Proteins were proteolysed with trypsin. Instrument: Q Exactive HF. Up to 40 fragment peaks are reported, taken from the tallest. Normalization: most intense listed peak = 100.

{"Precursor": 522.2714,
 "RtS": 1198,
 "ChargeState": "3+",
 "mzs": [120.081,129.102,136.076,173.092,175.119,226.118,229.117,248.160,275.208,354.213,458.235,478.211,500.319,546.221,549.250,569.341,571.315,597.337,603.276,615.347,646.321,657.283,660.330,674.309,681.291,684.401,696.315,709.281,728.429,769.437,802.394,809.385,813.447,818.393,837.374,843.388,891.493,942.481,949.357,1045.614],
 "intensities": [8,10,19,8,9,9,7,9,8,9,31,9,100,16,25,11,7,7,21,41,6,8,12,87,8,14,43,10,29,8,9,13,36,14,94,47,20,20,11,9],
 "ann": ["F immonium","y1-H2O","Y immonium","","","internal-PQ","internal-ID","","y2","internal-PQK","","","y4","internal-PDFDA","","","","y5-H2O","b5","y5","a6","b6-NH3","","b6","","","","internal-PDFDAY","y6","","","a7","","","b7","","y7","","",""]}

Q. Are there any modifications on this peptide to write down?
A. No reportable modification.

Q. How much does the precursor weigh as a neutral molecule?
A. 1563.792 Da, obtained as 3 × (m/z − 1.00728).

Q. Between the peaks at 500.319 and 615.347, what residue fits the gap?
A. It works out to 115.028, which fits aspartate (D) (residue mass 115.027).

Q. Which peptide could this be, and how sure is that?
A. KPDFDAYIDPQKK (prob. 0.99)